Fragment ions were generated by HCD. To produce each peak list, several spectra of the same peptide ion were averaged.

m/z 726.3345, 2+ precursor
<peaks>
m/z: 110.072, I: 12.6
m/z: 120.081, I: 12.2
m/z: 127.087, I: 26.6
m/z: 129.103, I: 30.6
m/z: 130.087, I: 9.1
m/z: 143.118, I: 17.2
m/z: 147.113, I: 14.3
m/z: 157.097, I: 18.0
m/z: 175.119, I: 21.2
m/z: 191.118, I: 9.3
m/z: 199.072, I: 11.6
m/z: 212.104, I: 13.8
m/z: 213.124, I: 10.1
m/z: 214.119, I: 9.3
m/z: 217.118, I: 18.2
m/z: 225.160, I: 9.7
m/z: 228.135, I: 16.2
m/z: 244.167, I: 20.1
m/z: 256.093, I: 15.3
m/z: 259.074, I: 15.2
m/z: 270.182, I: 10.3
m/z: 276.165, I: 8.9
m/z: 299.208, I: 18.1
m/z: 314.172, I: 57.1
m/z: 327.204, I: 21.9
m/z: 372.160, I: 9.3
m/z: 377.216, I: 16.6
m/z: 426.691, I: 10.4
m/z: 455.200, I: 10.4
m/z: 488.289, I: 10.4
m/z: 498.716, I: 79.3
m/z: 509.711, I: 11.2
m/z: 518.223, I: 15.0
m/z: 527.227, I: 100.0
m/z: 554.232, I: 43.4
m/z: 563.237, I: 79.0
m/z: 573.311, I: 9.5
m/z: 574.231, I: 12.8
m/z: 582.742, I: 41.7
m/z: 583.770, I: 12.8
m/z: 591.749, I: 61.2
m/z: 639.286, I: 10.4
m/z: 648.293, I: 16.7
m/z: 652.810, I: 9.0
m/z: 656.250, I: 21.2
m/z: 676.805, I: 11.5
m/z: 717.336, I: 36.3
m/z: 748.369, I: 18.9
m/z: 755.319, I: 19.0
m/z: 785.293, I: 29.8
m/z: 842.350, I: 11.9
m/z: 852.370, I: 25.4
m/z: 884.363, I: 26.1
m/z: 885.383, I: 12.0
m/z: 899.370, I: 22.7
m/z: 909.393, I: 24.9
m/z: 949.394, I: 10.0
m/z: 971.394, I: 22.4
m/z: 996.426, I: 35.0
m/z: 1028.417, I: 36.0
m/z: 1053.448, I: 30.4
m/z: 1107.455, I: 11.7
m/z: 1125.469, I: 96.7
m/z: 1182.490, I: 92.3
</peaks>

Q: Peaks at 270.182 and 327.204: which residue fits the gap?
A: The gap is 57.022, which matches glycine (G), residue mass 57.021.

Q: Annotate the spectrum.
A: 175.12 y1 | 276.17 y2 | 377.22 y3 | 785.29 y4 | 884.36 y5 | 971.39 y6 | 1028.42 y7 | 1125.47 y8 | 563.24 y8(2+) | 1182.49 y9 | 591.75 y9(2+) | 648.29 y10(2+) | 676.81 y11(2+) | 157.10 b2 | 270.18 b3 | 327.20 b4 | 1107.46 y8-H2O | 554.23 y8-H2O(2+) | 582.74 y9-H2O(2+) | 639.29 y10-H2O(2+) | 129.10 a2 | 299.21 a4 | 717.34 precursor-H2O(2+) | 212.10 int(GPG) | 228.14 int(GIG)

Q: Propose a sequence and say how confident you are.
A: VGIGPGSVC[+305.0682]TTR (99%)

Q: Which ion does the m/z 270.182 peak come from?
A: m/z: 270.182 | Ion: b3 | Description: the first 3 residues (VGI), charge 1+

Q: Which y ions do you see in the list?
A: y1, y2, y3, y4, y5, y6, y7, y8, y9, y10 and y11.

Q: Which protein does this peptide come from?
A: GMP reductase (guaC, P60560), residues 178 to 189.